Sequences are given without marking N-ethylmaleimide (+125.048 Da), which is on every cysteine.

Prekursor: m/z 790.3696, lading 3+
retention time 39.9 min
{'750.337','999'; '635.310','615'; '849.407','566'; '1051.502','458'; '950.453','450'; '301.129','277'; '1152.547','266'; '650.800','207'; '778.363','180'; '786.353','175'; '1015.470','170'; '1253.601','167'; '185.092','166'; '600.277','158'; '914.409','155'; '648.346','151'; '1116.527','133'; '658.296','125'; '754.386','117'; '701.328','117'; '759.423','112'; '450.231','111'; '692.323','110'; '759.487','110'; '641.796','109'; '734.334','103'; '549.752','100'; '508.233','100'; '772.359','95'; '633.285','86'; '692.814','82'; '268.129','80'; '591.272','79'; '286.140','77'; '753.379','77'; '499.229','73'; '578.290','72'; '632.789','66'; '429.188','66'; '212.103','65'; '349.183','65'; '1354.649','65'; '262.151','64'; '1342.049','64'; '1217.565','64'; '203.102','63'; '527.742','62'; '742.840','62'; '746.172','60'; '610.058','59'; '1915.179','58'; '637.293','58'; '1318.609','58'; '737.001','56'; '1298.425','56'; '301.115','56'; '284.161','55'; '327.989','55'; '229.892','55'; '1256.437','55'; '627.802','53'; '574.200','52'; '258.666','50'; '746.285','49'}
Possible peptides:
  YHQTQQQTTTTTTVDGQTSSR | 99%
PTMs: none
Formula: C95H153N31O40
Explained intensity: 68%
Bonds covered: 17 of 20
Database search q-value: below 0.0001
Neutral mass: 2368.087 Da
Interpreted peaks: y7 at 750.34, y6 at 635.31, y8 at 849.41, y10 at 1051.50, y9 at 950.45, b2 at 301.13, y11 at 1152.55, b11-H2O^2 at 650.80, b6 at 786.35, b8 at 1015.47, y12 at 1253.60, internal-TT-H2O at 185.09, b10-H2O^2 at 600.28, b7 at 914.41, b5 at 658.30, b12-H2O^2 at 701.33, y4 at 450.23, b9-H2O^2 at 549.75, b8^2 at 508.23, b8-H2O^2 at 499.23, y5 at 578.29, b3 at 429.19, y3 at 349.18, y13 at 1354.65, y2 at 262.15, b10 at 1217.57, internal-TT at 203.10, b11 at 1318.61, internal-DGQ at 301.12

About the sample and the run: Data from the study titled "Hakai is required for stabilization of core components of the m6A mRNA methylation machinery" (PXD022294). Sample source (organism): Drosophila melanogaster. Experimental condition: strain: S2R+; material: cells; genotype: control knockdown (lacZ dsRNA). Digestion: trypsin. For these measurements the instrument was Q Exactive Plus and fragmentation was done by HCD.